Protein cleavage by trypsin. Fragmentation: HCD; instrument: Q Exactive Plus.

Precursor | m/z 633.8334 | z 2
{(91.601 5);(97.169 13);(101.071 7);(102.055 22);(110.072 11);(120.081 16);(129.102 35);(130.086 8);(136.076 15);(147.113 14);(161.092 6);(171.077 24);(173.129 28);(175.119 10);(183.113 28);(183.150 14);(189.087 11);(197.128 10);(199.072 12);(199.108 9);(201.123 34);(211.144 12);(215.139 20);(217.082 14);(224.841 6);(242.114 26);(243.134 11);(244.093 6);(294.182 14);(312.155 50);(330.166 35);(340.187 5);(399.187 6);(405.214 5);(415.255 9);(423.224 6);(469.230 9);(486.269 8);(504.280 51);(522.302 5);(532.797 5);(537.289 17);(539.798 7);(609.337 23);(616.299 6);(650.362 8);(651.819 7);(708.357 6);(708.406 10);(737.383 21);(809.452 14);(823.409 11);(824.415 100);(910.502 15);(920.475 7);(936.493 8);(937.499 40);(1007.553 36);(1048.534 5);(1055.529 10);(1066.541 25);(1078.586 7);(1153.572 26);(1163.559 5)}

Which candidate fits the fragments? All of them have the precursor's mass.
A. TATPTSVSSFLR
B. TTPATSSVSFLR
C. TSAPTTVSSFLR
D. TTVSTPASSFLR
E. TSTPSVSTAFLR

C, i.e. TSAPTTVSSFLR. The matched b and y ions number 4 for A, 4 for B, 11 for C, 4 for D and 4 for E.

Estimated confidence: 0.90
What each peak is: 504.280 y9++ | 1007.553 y9+ | 242.114 b3-H2O+ | 171.077 b2-H2O+ | 609.337 y5+ | 120.081 imm(F) | 910.502 y8+ | 809.452 y7+ | 189.087 b2+ | 175.119 y1+ | 708.406 y6+ | 539.798 y10++ | 1078.586 y10+ | 161.092 a2+ | 522.302 y4+